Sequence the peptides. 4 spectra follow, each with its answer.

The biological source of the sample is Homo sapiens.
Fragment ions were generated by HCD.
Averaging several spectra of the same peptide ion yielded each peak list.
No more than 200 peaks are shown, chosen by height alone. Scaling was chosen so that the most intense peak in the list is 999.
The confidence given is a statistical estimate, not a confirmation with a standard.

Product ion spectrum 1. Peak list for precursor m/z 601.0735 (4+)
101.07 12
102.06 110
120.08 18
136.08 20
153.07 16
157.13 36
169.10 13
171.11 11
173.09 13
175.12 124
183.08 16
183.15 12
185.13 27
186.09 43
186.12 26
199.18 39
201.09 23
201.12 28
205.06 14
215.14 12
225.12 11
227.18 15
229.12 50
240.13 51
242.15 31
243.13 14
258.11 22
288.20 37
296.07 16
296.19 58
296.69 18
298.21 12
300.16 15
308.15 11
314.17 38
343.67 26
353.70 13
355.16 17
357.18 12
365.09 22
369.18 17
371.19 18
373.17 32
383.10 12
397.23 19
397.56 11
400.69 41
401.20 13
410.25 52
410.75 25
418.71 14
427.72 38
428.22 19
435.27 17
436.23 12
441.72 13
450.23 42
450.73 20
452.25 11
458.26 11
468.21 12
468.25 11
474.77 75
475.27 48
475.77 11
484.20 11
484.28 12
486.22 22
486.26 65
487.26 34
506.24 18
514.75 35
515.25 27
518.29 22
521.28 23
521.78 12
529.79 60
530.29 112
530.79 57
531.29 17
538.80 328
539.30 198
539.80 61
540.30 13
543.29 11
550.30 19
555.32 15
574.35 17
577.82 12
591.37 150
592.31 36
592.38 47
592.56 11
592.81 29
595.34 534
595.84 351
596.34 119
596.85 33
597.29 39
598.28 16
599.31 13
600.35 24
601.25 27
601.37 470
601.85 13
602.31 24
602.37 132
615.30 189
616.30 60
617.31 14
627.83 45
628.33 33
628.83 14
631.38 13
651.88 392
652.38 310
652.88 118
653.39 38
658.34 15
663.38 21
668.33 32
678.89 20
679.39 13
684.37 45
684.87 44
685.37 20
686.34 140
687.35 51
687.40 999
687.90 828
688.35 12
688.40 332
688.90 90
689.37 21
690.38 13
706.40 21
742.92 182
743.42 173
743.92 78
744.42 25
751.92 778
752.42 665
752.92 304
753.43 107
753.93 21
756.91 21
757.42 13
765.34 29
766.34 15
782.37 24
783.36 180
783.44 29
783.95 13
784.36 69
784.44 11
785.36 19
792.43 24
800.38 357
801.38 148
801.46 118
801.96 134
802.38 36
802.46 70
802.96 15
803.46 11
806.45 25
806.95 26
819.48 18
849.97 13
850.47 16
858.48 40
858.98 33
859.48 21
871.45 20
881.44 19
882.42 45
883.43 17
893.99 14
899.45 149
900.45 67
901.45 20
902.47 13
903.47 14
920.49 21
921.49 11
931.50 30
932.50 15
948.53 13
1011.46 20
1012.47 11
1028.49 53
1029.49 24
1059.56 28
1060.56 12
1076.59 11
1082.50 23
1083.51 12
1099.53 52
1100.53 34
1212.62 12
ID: [+42.0106]-KSDLEANVEALIQEIDFLRR
Certainty: secure, 99%
PTMs: acetylation on the N-terminus | Calculated mass: 2400.2649 Da | Residues the ladder does not order: S2-D3, F17-R19
Peak labels: 101.07 -> imm Q | 102.06 -> imm E | 120.08 -> imm F | 157.13 -> int. AL-CO | 171.11 -> b1 | 173.09 -> int. EA-CO | 175.12 -> y1 | 183.08 -> int. EA-H2O | 185.13 -> int. AL | 186.09 -> int. AN | 199.18 -> int. LI-CO | 201.09 -> int. EA | 201.12 -> int. DL-CO | 215.14 -> int. LE-CO | 225.12 -> int. LE-H2O | 227.18 -> int. LI | 229.12 -> int. DL | 240.13 -> b2-H2O | 242.15 -> int. IQ | 243.13 -> int. LE | 258.11 -> int. QE | 296.19 -> y4^2+ | 296.69 -> y4^2+ iso1 | 298.21 -> int. ALI | 300.16 -> int. VEA | 308.15 -> b5^2+ | 314.17 -> int. LEA | 343.67 -> b6^2+ | 353.70 -> y5^2+ | 355.16 -> b3-H2O | 371.19 -> int. IQE | 373.17 -> b3 | 397.23 -> y9^3+ | 397.56 -> y9^3+ iso1 | 400.69 -> b7^2+ | 401.20 -> b7^2+ iso1 | 410.25 -> y6^2+ | 410.75 -> y6^2+ iso1 | 428.22 -> int. LEAN | 441.72 -> b8-NH3^2+ | 450.23 -> b8^2+ | 450.73 -> b8^2+ iso1 | 458.26 -> a4 | 468.25 -> b4-H2O | 474.77 -> y7^2+ | 475.27 -> y7^2+ iso1 | 475.77 -> y7^2+ iso2 | 484.28 -> int. LIQE | 486.22 -> int. QEID | 486.26 -> b4 | 487.26 -> b4 iso1 | 506.24 -> b9-NH3^2+ | 514.75 -> b9^2+ | 515.25 -> b9^2+ iso1 | 529.79 -> y8-H2O^2+ | 530.29 -> y8-NH3^2+ | 530.79 -> y8-NH3^2+ iso1 | 531.29 -> y8-NH3^2+ iso2 | 538.80 -> y8^2+ | 539.30 -> y8^2+ iso1 | 539.80 -> y8^2+ iso2 | 540.30 -> y8^2+ iso3 | 574.35 -> y4-NH3 | 591.37 -> y4 | 592.38 -> y4 iso1 | 595.34 -> y9^2+ | 595.84 -> y9^2+ iso1 | 596.34 -> y9^2+ iso2 | 596.85 -> y9^2+ iso3 | 597.29 -> b5-H2O | 598.28 -> b5-NH3 | 615.30 -> b5 | 616.30 -> b5 iso1 | 617.31 -> b5 iso2 | 651.88 -> y10^2+ | 652.38 -> y10^2+ iso1 | 652.88 -> y10^2+ iso2 | 653.39 -> y10^2+ iso3 | 658.34 -> a6 | 668.33 -> b6-H2O | 678.89 -> y11-NH3^2+ | 679.39 -> y11-NH3^2+ iso1 | 686.34 -> b6 | 687.35 -> b6 iso1 | 687.40 -> y11^2+ | 687.90 -> y11^2+ iso1 | 688.35 -> b6 iso2 | 688.40 -> y11^2+ iso2 | 688.90 -> y11^2+ iso3 | 689.37 -> y5-NH3 | 690.38 -> y5-NH3 iso1 | 706.40 -> y5 | 742.92 -> y12-H2O^2+ | 743.42 -> y12-H2O^2+ iso1 | 743.92 -> y12-H2O^2+ iso2 | 744.42 -> y12-H2O^2+ iso3 | 751.92 -> y12^2+ | 752.42 -> y12^2+ iso1 | 752.92 -> y12^2+ iso2 | 753.43 -> y12^2+ iso3 | 782.37 -> b7-H2O | 783.36 -> b7-NH3 | 784.36 -> b7-NH3 iso1 | 785.36 -> b7-NH3 iso2 | 800.38 -> b7 | 801.38 -> b7 iso1 | 801.46 -> y13^2+ | 801.96 -> y13^2+ iso1 | 802.38 -> b7 iso2 | 802.46 -> y13^2+ iso2 | 802.96 -> y13^2+ iso3 | 819.48 -> y6 | 849.97 -> y14-NH3^2+ | 850.47 -> y14-NH3^2+ iso1 | 858.48 -> y14^2+ | 858.98 -> y14^2+ iso1 | 859.48 -> y14^2+ iso2 | 871.45 -> a8 | 881.44 -> b8-H2O | 882.42 -> b8-NH3 | 883.43 -> b8-NH3 iso1 | 893.99 -> y15^2+ | 899.45 -> b8 | 900.45 -> b8 iso1 | 901.45 -> b8 iso2 | 931.50 -> y7-NH3 | 932.50 -> y7-NH3 iso1 | 948.53 -> y7 | 1011.46 -> b9-NH3 | 1012.47 -> b9-NH3 iso1 | 1028.49 -> b9 | 1029.49 -> b9 iso1 | 1059.56 -> y8-NH3 | 1060.56 -> y8-NH3 iso1 | 1076.59 -> y8 | 1082.50 -> b10-NH3 | 1083.51 -> b10-NH3 iso1 | 1099.53 -> b10 | 1100.53 -> b10 iso1 | 1212.62 -> b11

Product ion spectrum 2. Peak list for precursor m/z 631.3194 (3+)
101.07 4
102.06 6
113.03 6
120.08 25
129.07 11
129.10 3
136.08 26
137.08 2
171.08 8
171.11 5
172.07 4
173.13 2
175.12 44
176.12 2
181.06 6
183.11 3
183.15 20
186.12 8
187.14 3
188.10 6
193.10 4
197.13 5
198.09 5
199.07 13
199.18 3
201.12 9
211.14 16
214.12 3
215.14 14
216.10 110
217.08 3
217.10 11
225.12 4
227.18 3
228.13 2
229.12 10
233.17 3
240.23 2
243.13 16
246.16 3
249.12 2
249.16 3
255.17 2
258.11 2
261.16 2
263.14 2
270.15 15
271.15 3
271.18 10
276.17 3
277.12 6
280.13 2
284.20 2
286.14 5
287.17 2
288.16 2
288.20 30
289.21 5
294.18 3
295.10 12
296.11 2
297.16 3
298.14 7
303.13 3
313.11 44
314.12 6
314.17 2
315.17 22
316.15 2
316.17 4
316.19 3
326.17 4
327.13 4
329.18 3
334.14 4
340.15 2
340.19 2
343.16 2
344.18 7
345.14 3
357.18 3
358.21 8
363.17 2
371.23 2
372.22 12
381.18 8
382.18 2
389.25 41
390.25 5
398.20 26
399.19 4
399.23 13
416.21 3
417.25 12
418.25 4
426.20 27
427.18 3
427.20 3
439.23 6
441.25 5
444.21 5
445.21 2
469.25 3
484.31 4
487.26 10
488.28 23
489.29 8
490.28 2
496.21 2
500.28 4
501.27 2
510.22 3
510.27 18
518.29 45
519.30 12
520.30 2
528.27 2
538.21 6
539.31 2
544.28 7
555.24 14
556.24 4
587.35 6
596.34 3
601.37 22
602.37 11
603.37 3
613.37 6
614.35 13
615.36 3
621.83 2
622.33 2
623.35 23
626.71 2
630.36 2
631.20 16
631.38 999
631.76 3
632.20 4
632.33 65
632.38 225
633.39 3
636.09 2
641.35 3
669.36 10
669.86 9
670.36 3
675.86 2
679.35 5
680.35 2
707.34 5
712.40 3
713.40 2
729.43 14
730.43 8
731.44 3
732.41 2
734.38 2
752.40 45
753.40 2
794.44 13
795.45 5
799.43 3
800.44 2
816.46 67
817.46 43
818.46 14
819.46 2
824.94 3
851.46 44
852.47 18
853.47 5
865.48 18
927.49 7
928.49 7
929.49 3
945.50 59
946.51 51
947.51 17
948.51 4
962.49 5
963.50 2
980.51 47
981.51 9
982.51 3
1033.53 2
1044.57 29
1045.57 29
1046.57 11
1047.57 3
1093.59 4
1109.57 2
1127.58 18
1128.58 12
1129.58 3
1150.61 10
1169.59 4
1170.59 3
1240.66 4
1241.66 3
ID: Q[-17.0265]SNLEPLFEGYIETLR
Certainty: secure, 99%
PTMs: cyclisation to pyroglutamate on Q1 | Calculated mass: 1890.9363 Da | Residues the ladder does not order: Q1-S2
Peak labels: 102.06 -> imm E | 120.08 -> imm F | 136.08 -> imm Y | 137.08 -> imm Y iso1 | 171.08 -> a2 | 175.12 -> y1 | 176.12 -> y1 iso1 | 181.06 -> b2-H2O | 186.12 -> y3-H2O^2+ | 199.07 -> b2 | 271.18 -> y2-NH3 | 288.20 -> y2 | 289.21 -> y2 iso1 | 295.10 -> b3-H2O | 296.11 -> b3-H2O iso1 | 297.16 -> int. SNL-H2O | 313.11 -> b3 | 314.12 -> b3 iso1 | 315.17 -> int. SNL | 316.17 -> int. SNL iso1 | 316.19 -> y5^2+ | 326.17 -> int. IET-H2O | 334.14 -> int. FEG | 340.19 -> int. LEP | 344.18 -> int. IET | 357.18 -> int. NLE | 358.21 -> int. PLF | 372.22 -> y3-NH3 | 389.25 -> y3 | 390.25 -> y3 iso1 | 398.20 -> a4 | 426.20 -> b4 | 427.20 -> b4 iso1 | 444.21 -> int. SNLE | 445.21 -> int. SNLE iso1 | 487.26 -> int. EPLF | 500.28 -> y4-H2O | 501.27 -> y4-NH3 | 518.29 -> y4 | 519.30 -> y4 iso1 | 520.30 -> y4 iso2 | 538.21 -> b5-NH3 | 544.28 -> int. PLFEG | 555.24 -> b5 | 556.24 -> b5 iso1 | 613.37 -> y5-H2O | 614.35 -> y5-NH3 | 615.36 -> y5-NH3 iso1 | 669.36 -> y11^2+ | 669.86 -> y11^2+ iso1 | 670.36 -> y11^2+ iso2 | 707.34 -> int. PLFEGY | 794.44 -> y6 | 795.45 -> y6 iso1 | 851.46 -> y7 | 852.47 -> y7 iso1 | 853.47 -> y7 iso2 | 962.49 -> y8-H2O | 963.50 -> y8-H2O iso1 | 980.51 -> y8 | 981.51 -> y8 iso1 | 982.51 -> y8 iso2 | 1109.57 -> y9-H2O | 1127.58 -> y9 | 1128.58 -> y9 iso1 | 1129.58 -> y9 iso2 | 1240.66 -> y10 | 1241.66 -> y10 iso1

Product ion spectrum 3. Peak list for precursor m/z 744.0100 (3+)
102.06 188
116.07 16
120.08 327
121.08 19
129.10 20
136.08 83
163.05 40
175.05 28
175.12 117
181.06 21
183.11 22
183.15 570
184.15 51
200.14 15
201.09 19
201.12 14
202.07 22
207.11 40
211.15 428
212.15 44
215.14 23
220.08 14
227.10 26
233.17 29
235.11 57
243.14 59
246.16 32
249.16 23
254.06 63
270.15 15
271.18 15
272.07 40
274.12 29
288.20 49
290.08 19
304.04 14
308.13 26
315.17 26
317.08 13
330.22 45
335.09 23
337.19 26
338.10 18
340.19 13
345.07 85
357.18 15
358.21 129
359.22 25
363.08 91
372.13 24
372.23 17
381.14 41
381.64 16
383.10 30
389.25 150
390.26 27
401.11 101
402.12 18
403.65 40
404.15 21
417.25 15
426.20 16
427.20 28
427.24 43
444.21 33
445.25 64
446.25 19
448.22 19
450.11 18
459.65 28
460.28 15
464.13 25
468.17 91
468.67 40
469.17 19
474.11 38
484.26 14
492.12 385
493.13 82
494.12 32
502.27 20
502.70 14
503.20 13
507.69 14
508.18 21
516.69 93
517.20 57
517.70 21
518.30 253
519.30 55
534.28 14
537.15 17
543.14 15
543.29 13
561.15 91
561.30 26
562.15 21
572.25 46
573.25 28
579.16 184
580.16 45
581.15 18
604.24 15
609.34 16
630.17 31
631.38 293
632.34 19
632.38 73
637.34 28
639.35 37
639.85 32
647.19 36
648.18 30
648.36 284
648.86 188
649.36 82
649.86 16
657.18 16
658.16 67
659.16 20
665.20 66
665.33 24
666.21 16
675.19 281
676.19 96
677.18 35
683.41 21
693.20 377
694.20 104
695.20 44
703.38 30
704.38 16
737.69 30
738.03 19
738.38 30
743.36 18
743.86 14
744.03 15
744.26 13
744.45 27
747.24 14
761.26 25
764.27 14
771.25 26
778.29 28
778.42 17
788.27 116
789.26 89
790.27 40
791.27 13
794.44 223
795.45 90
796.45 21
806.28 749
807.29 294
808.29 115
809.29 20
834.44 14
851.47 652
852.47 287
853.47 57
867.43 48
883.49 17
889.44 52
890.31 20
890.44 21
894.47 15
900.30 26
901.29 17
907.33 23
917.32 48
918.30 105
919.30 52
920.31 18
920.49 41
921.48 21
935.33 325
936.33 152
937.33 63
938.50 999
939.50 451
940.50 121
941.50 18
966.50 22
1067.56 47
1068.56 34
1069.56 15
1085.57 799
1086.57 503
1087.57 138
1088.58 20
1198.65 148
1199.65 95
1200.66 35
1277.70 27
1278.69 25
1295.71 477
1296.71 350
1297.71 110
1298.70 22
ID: [+42.0106]-C[+57.0215]C[+57.0215]ESNLEPLFSGYIETLR
Certainty: secure, 99%
PTMs: acetylation on the N-terminus, carbamidomethylation on C1 and carbamidomethylation on C2 | Calculated mass: 2229.0082 Da | Taxon: Homo sapiens | Residues the ladder does not order: C1-C2
Peak labels: 102.06 -> imm E | 120.08 -> imm F | 121.08 -> imm F iso1 | 136.08 -> imm Y | 175.05 -> a1 | 175.12 -> y1 | 183.15 -> int. PL-CO | 184.15 -> int. PL-CO iso1 | 207.11 -> int. FS-CO | 211.15 -> int. PL | 212.15 -> int. PL iso1 | 215.14 -> int. TL | 227.10 -> int. EP | 235.11 -> int. FS | 243.14 -> int. LE | 271.18 -> y2-NH3 | 272.07 -> int. C[+57.0215]E-H2O | 288.20 -> y2 | 290.08 -> int. C[+57.0215]E | 308.13 -> int. SGY | 315.17 -> int. SNL | 335.09 -> a2 | 340.19 -> int. LEP | 345.07 -> b2-H2O | 357.18 -> int. NLE | 358.21 -> int. PLF | 359.22 -> int. PLF iso1 | 363.08 -> b2 | 372.23 -> y3-NH3 | 389.25 -> y3 | 390.26 -> y3 iso1 | 444.21 -> int. ESNL | 445.25 -> int. PLFS | 446.25 -> int. PLFS iso1 | 464.13 -> a3 | 474.11 -> b3-H2O | 492.12 -> b3 | 493.13 -> b3 iso1 | 494.12 -> b3 iso2 | 502.27 -> int. PLFSG | 518.30 -> y4 | 519.30 -> y4 iso1 | 534.28 -> y9-H2O^2+ | 543.29 -> y9^2+ | 561.15 -> b4-H2O | 562.15 -> b4-H2O iso1 | 579.16 -> b4 | 580.16 -> b4 iso1 | 581.15 -> b4 iso2 | 631.38 -> y5 | 632.38 -> y5 iso1 | 639.35 -> y11-H2O^2+ | 639.85 -> y11-H2O^2+ iso1 | 648.36 -> y11^2+ | 648.86 -> y11^2+ iso1 | 649.36 -> y11^2+ iso2 | 649.86 -> y11^2+ iso3 | 665.20 -> a5 | 665.33 -> int. PLFSGY | 666.21 -> a5 iso1 | 675.19 -> b5-H2O | 676.19 -> b5-H2O iso1 | 677.18 -> b5-H2O iso2 | 693.20 -> b5 | 694.20 -> b5 iso1 | 695.20 -> b5 iso2 | 778.29 -> a6 | 788.27 -> b6-H2O | 789.26 -> b6-NH3 | 790.27 -> b6-NH3 iso1 | 791.27 -> b6-NH3 iso2 | 794.44 -> y6 | 795.45 -> y6 iso1 | 796.45 -> y6 iso2 | 806.28 -> b6 | 807.29 -> b6 iso1 | 808.29 -> b6 iso2 | 809.29 -> b6 iso3 | 834.44 -> y7-NH3 | 851.47 -> y7 | 852.47 -> y7 iso1 | 853.47 -> y7 iso2 | 907.33 -> a7 | 917.32 -> b7-H2O | 918.30 -> b7-NH3 | 919.30 -> b7-NH3 iso1 | 920.31 -> b7-NH3 iso2 | 920.49 -> y8-H2O | 921.48 -> y8-H2O iso1 | 935.33 -> b7 | 936.33 -> b7 iso1 | 937.33 -> b7 iso2 | 938.50 -> y8 | 939.50 -> y8 iso1 | 940.50 -> y8 iso2 | 941.50 -> y8 iso3 | 1067.56 -> y9-H2O | 1068.56 -> y9-H2O iso1 | 1069.56 -> y9-H2O iso2 | 1085.57 -> y9 | 1086.57 -> y9 iso1 | 1087.57 -> y9 iso2 | 1088.58 -> y9 iso3 | 1198.65 -> y10 | 1199.65 -> y10 iso1 | 1200.66 -> y10 iso2 | 1277.70 -> y11-H2O | 1278.69 -> y11-H2O iso1 | 1295.71 -> y11 | 1296.71 -> y11 iso1 | 1297.71 -> y11 iso2 | 1298.70 -> y11 iso3

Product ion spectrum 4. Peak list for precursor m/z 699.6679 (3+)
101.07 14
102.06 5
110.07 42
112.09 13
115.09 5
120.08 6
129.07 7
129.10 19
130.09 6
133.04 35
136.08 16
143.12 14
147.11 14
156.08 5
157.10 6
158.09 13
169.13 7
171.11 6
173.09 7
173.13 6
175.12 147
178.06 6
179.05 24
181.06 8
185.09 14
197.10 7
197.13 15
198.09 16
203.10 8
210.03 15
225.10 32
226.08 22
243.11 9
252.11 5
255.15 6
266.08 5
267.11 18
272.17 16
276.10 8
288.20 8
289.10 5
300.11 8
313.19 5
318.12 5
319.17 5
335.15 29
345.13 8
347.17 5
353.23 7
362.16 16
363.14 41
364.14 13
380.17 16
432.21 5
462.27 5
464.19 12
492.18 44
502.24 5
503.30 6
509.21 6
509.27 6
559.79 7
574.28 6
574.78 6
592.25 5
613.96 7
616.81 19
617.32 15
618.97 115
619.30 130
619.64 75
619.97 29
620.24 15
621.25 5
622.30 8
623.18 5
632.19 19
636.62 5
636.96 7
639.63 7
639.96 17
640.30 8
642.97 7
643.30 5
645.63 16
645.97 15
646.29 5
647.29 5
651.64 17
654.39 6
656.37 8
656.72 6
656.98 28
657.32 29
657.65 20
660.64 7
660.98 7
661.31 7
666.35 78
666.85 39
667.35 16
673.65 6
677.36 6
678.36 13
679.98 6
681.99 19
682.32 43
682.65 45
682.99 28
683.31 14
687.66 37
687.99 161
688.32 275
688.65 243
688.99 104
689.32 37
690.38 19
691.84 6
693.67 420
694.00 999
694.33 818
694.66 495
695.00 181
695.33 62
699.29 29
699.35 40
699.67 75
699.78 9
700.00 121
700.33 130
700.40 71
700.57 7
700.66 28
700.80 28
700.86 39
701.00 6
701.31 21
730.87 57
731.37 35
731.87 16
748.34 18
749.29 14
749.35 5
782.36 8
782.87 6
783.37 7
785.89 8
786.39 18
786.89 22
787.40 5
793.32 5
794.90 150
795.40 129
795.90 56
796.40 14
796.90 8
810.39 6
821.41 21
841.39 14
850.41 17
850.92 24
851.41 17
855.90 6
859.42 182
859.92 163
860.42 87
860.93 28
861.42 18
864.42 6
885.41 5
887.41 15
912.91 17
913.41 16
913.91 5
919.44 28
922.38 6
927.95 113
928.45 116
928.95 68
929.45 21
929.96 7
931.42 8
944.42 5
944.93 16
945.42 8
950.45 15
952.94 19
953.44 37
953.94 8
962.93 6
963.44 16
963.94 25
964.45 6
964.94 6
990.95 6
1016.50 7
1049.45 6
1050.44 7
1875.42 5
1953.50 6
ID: QNHEQEVNTLRC[+57.0215]QLGDR
Certainty: secure, 99%
PTMs: carbamidomethylation on C12 | Calculated mass: 2095.9817 Da | Residues the ladder does not order: L10-R11, C12-L14, G15-D16
Peak labels: 101.07 -> a1 | 102.06 -> imm E | 110.07 -> imm H | 112.09 -> imm R-NH3 | 133.04 -> imm C(cam) | 143.12 -> int. LG-CO | 158.09 -> y1-NH3 | 171.11 -> int. LG | 175.12 -> y1 | 225.10 -> b2-H2O | 226.08 -> b2-NH3 | 243.11 -> b2 | 252.11 -> int. NH | 267.11 -> int. HE | 289.10 -> int. C[+57.0215]Q | 347.17 -> y3 | 362.16 -> b3-H2O | 363.14 -> b3-NH3 | 364.14 -> b3-NH3 iso1 | 380.17 -> b3 | 492.18 -> b4-NH3 | 509.21 -> b4 | 509.27 -> y8^2+ | 559.79 -> y9^2+ | 616.81 -> y10^2+ | 617.32 -> y10^2+ iso1 | 618.97 -> y15^3+ | 619.30 -> y15^3+ iso1 | 619.64 -> y15^3+ iso2 | 619.97 -> y15^3+ iso3 | 620.24 -> b5-NH3 | 621.25 -> b5-NH3 iso1 | 656.98 -> y16^3+ | 657.32 -> y16^3+ iso1 | 657.65 -> y16^3+ iso2 | 666.35 -> y11^2+ | 666.85 -> y11^2+ iso1 | 667.35 -> y11^2+ iso2 | 693.67 -> precursor-H2O^3+ | 694.00 -> precursor-NH3^3+ | 694.33 -> precursor-NH3^3+ iso1 | 694.66 -> precursor-NH3^3+ iso2 | 695.00 -> precursor-NH3^3+ iso3 | 699.67 -> precursor^3+ | 700.00 -> precursor^3+ iso1 | 700.33 -> precursor^3+ iso2 | 700.66 -> precursor^3+ iso3 | 730.87 -> y12^2+ | 731.37 -> y12^2+ iso1 | 731.87 -> y12^2+ iso2 | 748.34 -> y6 | 749.29 -> b6-NH3 | 749.35 -> y6 iso1 | 785.89 -> y13-H2O^2+ | 786.39 -> y13-NH3^2+ | 786.89 -> y13-NH3^2+ iso1 | 787.40 -> y13-NH3^2+ iso2 | 794.90 -> y13^2+ | 795.40 -> y13^2+ iso1 | 795.90 -> y13^2+ iso2 | 796.40 -> y13^2+ iso3 | 850.41 -> y14-H2O^2+ | 850.92 -> y14-H2O^2+ iso1 | 851.41 -> y14-H2O^2+ iso2 | 859.42 -> y14^2+ | 859.92 -> y14^2+ iso1 | 860.42 -> y14^2+ iso2 | 860.93 -> y14^2+ iso3 | 887.41 -> y7-NH3 | 919.44 -> y15-NH3^2+ | 927.95 -> y15^2+ | 928.45 -> y15^2+ iso1 | 928.95 -> y15^2+ iso2 | 929.45 -> y15^2+ iso3 | 952.94 -> b16-H2O^2+ | 953.44 -> b16-H2O^2+ iso1 | 953.94 -> b16-H2O^2+ iso2